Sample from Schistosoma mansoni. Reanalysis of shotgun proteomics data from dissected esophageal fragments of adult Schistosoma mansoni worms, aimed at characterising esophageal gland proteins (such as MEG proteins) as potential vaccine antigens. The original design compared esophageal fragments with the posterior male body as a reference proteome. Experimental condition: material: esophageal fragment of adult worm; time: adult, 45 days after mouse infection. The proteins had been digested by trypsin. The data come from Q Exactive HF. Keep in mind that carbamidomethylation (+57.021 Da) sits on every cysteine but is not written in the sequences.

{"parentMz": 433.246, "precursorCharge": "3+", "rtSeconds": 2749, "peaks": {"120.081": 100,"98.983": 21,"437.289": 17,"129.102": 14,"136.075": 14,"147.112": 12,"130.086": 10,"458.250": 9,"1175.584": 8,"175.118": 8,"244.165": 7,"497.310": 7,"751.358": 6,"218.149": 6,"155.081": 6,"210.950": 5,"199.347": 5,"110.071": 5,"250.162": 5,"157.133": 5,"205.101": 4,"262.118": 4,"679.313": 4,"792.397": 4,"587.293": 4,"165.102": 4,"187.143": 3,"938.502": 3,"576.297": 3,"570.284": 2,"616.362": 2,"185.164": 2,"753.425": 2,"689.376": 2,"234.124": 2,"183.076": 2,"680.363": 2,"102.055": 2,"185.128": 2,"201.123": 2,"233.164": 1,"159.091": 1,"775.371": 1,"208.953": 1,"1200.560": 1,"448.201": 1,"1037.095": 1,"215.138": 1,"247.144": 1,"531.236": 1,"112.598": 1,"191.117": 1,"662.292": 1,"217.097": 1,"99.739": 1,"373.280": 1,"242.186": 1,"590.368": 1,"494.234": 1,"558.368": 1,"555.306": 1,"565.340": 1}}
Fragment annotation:
y1: 147.11
y3: 373.28
y3^2: 187.14
y5: 616.36
y6: 753.43
y8: 938.50
b2: 247.14
y1-H2O: 129.10
y1-NH3: 130.09
y2-H2O: 242.19
internal-HQDL: 494.23
imm H: 110.07
imm F: 120.08
Top hit: FVLANHQDLLK (prob. 99%)
Elemental formula: C60H96N16O16 | Calculated monoisotopic mass: 1296.7190 Da | Explained intensity: 45% | Bond coverage: 6 of 10 | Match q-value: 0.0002 | Protein: ATP synthase subunit alpha (G4VLJ0) | Species: Schistosoma mansoni | Observed mass: 1296.716 Da | Stretches of unproven order: F1-V2, A4-N5, Q7-D8